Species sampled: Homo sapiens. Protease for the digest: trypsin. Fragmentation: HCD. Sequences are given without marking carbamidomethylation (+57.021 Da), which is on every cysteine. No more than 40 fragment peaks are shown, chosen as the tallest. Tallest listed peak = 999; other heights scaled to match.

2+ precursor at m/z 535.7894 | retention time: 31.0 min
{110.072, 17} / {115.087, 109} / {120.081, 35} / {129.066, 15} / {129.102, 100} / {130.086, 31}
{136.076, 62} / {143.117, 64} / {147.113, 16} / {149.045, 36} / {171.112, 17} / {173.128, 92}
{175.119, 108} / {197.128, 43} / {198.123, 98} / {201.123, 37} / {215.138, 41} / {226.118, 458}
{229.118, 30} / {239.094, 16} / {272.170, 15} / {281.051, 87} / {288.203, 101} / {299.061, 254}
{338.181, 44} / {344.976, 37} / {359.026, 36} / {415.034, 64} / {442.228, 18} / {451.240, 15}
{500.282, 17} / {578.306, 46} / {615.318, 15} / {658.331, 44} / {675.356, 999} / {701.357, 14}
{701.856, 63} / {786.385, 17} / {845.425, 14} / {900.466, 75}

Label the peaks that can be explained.
y1 +R = 175.119, y5 = 578.306, y6 +P = 675.356, y6^2 = 338.181, y8 +PQ = 900.466, b2 +AV = 171.112, y6-NH3 = 658.331, y7-NH3 = 786.385, y8-NH3^2 = 442.228, a2 = 143.117, int GA = 129.066, int VP = 197.128, int PQ-CO = 198.123, int PQ = 226.118, immonium F = 120.081

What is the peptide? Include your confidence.
#1 AVPQPGAFQR [firm, 99%]

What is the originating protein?
Uncharacterized protein C15orf39 (C15orf39, Q6ZRI6), residues 406 to 415.